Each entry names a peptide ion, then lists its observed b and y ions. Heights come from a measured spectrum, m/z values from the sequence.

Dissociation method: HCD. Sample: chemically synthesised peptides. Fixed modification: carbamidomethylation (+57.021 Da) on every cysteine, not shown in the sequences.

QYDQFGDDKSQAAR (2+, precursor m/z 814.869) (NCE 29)
175.119	211	y1
246.156	78	y2
292.129	111	b2
317.193	133	y3
407.156	255	b3
445.252	100	y4
532.284	300	y5
535.215	33	b4
547.765	133	y10²⁺
611.794	155	y11²⁺
660.379	355	y6
669.308	255	y12²⁺
750.839	133	y13²⁺
775.406	355	y7
890.433	166	y8
947.454	999	y9
1094.522	633	y10
1222.581	178	y11
1337.608	344	y12

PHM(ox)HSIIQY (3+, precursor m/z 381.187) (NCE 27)
182.081	869	y1
235.119	70	b2
260.110	70	b4²⁺
303.626	599	b5²⁺
360.168	999	b6²⁺
380.703	50	y6²⁺
382.154	50	b3
416.710	460	b7²⁺
480.740	100	b8²⁺
519.213	110	b4
606.245	320	b5
719.329	480	b6
832.413	140	b7

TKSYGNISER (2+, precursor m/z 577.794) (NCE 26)
175.119	30	y1
230.150	330	b2
317.182	70	b3
391.194	30	y3
480.245	30	b4
504.278	20	y4
527.270	120	y9²⁺
618.321	30	y5
675.342	130	y6
764.394	10	b7
838.405	190	y7
925.437	999	y8
980.468	10	b9

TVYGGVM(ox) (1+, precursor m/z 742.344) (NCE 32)
166.053	999	y1
201.123	230	b2
265.122	370	y2
322.143	210	y3
379.165	519	y4
478.230	180	b5
542.228	519	y5
577.298	40	b6

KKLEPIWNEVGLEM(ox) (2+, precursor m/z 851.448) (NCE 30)
166.053	999	y1
257.197	90	b2
295.096	410	y2
370.281	90	b3
408.180	90	y3
465.201	190	y4
499.324	350	b4
505.295	20	b8²⁺
564.270	130	y5
569.816	110	b9²⁺
596.377	30	b5
619.351	60	b10²⁺
647.861	160	b11²⁺
693.312	40	y6
704.403	150	b12²⁺
709.461	250	b6
768.925	270	b13²⁺
807.355	40	y7
895.540	160	b7
1009.583	90	b8
1138.625	170	b9
1203.571	70	y10
1237.694	290	b10
1294.715	140	b11
1407.799	140	b12
1536.842	20	b13

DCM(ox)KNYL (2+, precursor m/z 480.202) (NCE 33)
132.102	999	y1
276.065	529	b2
276.101	20	b4²⁺
295.165	390	y2
333.123	110	b5²⁺
409.208	30	y3
414.654	130	b6²⁺
422.688	90	y6²⁺
423.100	240	b3
537.303	170	y4
551.195	270	b4
665.238	559	b5
684.339	180	y5
828.302	190	b6

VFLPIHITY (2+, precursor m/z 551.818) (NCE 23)
182.081	70	y1
247.144	999	b2
283.129	50	y2
360.228	300	b3
372.208	50	y6²⁺
428.750	230	y7²⁺
461.281	130	b8²⁺
502.284	40	y8²⁺
533.272	40	y4
646.356	20	y5
707.424	10	b6
743.409	839	y6
820.508	30	b7
856.493	589	y7
921.556	60	b8
1003.561	70	y8

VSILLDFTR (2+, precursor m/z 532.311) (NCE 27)
175.119	30	y1
187.108	260	b2
276.167	30	y2
300.192	230	b3
382.719	30	y6²⁺
413.276	120	b4
423.235	140	y3
439.261	100	y7²⁺
526.360	20	b5
538.262	480	y4
651.346	999	y5
764.430	859	y6
877.514	330	y7
964.546	260	y8

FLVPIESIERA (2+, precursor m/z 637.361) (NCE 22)
261.160	579	b2
360.228	340	b3
457.751	609	y8²⁺
507.285	250	y9²⁺
575.315	20	y5
592.837	10	b10²⁺
704.357	40	y6
817.441	20	y7
914.494	999	y8
1013.563	110	y9

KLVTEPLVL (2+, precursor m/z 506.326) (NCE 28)
132.102	480	y1
231.170	350	y2
334.703	150	b6²⁺
341.255	50	b3
391.245	70	b7²⁺
440.779	40	b8²⁺
441.307	70	y4
442.302	30	b4
571.345	220	b5
668.398	110	b6
781.482	999	b7
880.550	370	b8

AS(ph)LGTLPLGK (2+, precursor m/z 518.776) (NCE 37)
147.113	50	y1
204.134	280	y2
239.043	20	b2
317.218	80	y3
414.271	999	y4
527.355	150	y5
628.403	80	y6
685.424	450	y7
798.508	20	y8